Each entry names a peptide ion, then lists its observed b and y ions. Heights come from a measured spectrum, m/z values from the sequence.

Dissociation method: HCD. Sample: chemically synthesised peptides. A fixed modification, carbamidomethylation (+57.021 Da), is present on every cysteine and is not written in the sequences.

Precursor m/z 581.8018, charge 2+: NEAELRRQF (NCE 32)
- [166.086, 11.5] y1
- [244.093, 54.7] b2
- [315.130, 20.9] b3
- [360.219, 60.4] y5++
- [435.233, 32.7] b7++
- [444.173, 12.2] b4
- [450.246, 10.7] y3
- [460.259, 100.0] y7++
- [499.262, 18.3] b8++
- [713.358, 8.9] b6

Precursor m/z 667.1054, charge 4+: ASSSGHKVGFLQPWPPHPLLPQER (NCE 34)
- [159.076, 9.3] b2
- [175.119, 12.3] y1
- [426.751, 9.0] y7++
- [495.280, 18.6] y8++
- [527.221, 2.7] b6
- [529.273, 21.7] y4
- [536.283, 2.7] b11++
- [543.806, 5.2] y9++
- [592.333, 100.0] y10++
- [600.312, 5.2] b12++
- [642.357, 10.8] y5
- [655.316, 2.5] b7
- [685.372, 5.6] y11++
- [733.899, 5.7] y12++
- [741.878, 3.2] b14++
- [745.401, 2.3] b21+++
- [754.384, 3.0] b8
- [755.441, 6.6] y6
- [790.404, 3.9] b15++
- [811.406, 5.8] b9
- [836.448, 2.8] y22+++
- [852.494, 43.3] y7
- [854.470, 4.3] y14++
- [956.515, 4.7] y16++
- [958.474, 3.5] b10
- [989.553, 6.1] y8
- [1071.558, 6.4] b11
- [1086.605, 12.6] y9
- [1183.658, 16.1] y10
- [1199.617, 3.9] b12

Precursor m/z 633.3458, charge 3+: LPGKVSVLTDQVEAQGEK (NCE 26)
- [147.113, 11.0] y1
- [211.144, 3.6] b2
- [268.166, 2.4] b3
- [276.155, 1.7] y2
- [333.177, 18.3] y3
- [380.695, 1.9] y7++
- [397.760, 9.8] b8++
- [444.725, 3.9] y8++
- [448.284, 10.3] b9++
- [461.235, 8.9] y4
- [495.329, 2.4] b5
- [502.238, 3.5] y9++
- [505.798, 32.7] b10++
- [532.273, 30.0] y5
- [552.762, 9.4] y10++
- [569.827, 44.1] b11++
- [609.304, 7.2] y11++
- [619.361, 12.6] b12++
- [661.315, 100.0] y6
- [681.429, 20.8] b7
- [719.401, 2.2] b14++
- [760.384, 62.4] y7
- [794.513, 25.1] b8
- [844.447, 13.9] y16++
- [888.442, 26.7] y8
- [892.973, 26.6] y17++
- [895.561, 11.8] b9
- [1003.469, 29.4] y9
- [1010.588, 8.4] b10
- [1104.517, 22.9] y10
- [1138.647, 12.5] b11

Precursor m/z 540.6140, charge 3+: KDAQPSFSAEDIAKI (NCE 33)
- [132.102, 27.9] y1
- [222.116, 5.2] b4++
- [244.129, 11.3] b2
- [260.197, 80.3] y2
- [270.642, 5.1] b5++
- [314.158, 25.6] b6++
- [315.166, 8.3] b3
- [331.234, 63.4] y3
- [431.209, 9.6] b8++
- [443.225, 100.0] b4
- [444.318, 29.0] y4
- [559.345, 53.9] y5
- [589.309, 6.8] y11++
- [627.310, 71.2] b6
- [688.388, 58.3] y6
- [746.370, 3.5] y14++
- [759.425, 45.7] y7
- [774.378, 40.2] b7
- [846.457, 75.7] y8
- [861.410, 20.3] b8
- [932.447, 15.9] b9
- [993.525, 30.4] y9
- [1080.557, 6.3] y10
- [1176.517, 15.4] b11

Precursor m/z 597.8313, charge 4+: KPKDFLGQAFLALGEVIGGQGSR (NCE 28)
- [175.119, 1.5] y1
- [281.141, 2.2] y6++
- [319.172, 5.5] y3
- [337.683, 16.9] y7++
- [387.217, 3.4] y8++
- [447.231, 2.5] y4
- [477.278, 1.7] b13+++
- [493.277, 1.5] b9++
- [496.285, 2.4] b14+++
- [504.252, 20.9] y5
- [539.300, 3.6] b15+++
- [561.274, 100.0] y6
- [566.811, 3.4] b10++
- [572.322, 1.7] b16+++
- [623.353, 6.8] b11++
- [658.872, 20.3] b12++
- [674.358, 42.1] y7
- [715.414, 19.8] b13++
- [729.429, 2.0] b6
- [743.924, 18.4] b14++
- [773.426, 6.7] y8
- [801.934, 2.0] y16++
- [808.446, 73.3] b15++
- [857.980, 39.2] b16++
- [959.490, 2.0] y10
- [985.547, 1.6] b9

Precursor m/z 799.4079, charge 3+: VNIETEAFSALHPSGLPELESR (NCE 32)
- [175.119, 3.3] y1
- [214.119, 100.0] b2
- [262.151, 14.2] y2
- [327.203, 21.4] b3
- [365.690, 2.1] y6++
- [391.194, 1.5] y3
- [456.245, 5.5] b4
- [494.259, 1.9] y9++
- [504.278, 6.1] y4
- [542.785, 3.5] y10++
- [557.293, 8.9] b5
- [611.315, 14.6] y11++
- [667.857, 2.0] y12++
- [703.375, 5.4] y13++
- [730.373, 18.4] y6
- [746.891, 11.9] y14++
- [757.373, 2.0] b7
- [820.426, 12.6] y15++
- [843.457, 2.2] y7
- [855.944, 21.8] y16++
- [900.479, 5.5] y8
- [920.465, 16.7] y17++
- [970.989, 36.3] y18++
- [987.511, 10.1] y9
- [1035.510, 34.8] y19++
- [1084.563, 99.6] y10
- [1092.053, 20.3] y20++
- [1149.074, 2.6] y21++
- [1221.622, 21.9] y11
- [1334.706, 6.1] y12
- [1405.743, 2.1] y13
- [1492.775, 3.3] y14

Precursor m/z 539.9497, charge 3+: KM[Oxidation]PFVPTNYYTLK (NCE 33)
- [147.113, 40.3] y1
- [260.197, 18.1] y2
- [276.138, 22.6] b2
- [358.694, 2.9] b6++
- [361.245, 33.9] y3
- [373.190, 6.5] b3
- [500.261, 57.0] y8++
- [520.259, 100.0] b4
- [524.308, 33.2] y4
- [619.327, 82.2] b5
- [687.371, 26.2] y5
- [801.414, 44.0] y6
- [902.462, 42.4] y7
- [931.471, 4.3] b8
- [999.515, 43.3] y8

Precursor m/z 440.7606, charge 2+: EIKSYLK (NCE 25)
- [147.113, 83.5] y1
- [243.134, 9.0] b2
- [260.197, 15.7] y2
- [319.697, 25.1] y5++
- [371.229, 1.4] b3
- [376.239, 50.2] y6++
- [458.261, 4.2] b4
- [510.292, 71.4] y4
- [621.324, 6.2] b5
- [638.387, 100.0] y5
- [734.408, 21.3] b6
- [751.471, 4.6] y6

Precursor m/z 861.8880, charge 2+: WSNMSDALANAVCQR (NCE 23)
- [175.119, 6.8] y1
- [303.178, 5.9] y2
- [388.162, 15.8] b3
- [463.208, 54.3] y3
- [519.202, 11.6] b4
- [562.277, 22.5] y4
- [633.314, 23.8] y5
- [721.261, 4.1] b6
- [725.332, 16.3] y13++
- [747.357, 48.5] y6
- [768.848, 4.8] y14++
- [792.298, 6.6] b7
- [818.394, 100.0] y7
- [905.382, 22.7] b8
- [931.478, 39.3] y8
- [976.419, 7.3] b9
- [1002.515, 24.5] y9
- [1117.542, 30.0] y10
- [1161.499, 5.6] b11
- [1204.574, 44.3] y11
- [1260.568, 13.6] b12
- [1335.614, 5.1] y12

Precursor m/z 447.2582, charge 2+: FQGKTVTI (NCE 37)
- [132.102, 79.0] y1
- [233.150, 100.0] y2
- [276.134, 61.9] b2
- [332.218, 1.8] y3
- [333.156, 12.9] b3
- [433.266, 3.4] y4
- [461.251, 9.5] b4
- [561.361, 6.1] y5
- [562.298, 25.2] b5
- [618.382, 29.8] y6
- [661.367, 5.0] b6
- [746.441, 2.7] y7
- [762.414, 2.3] b7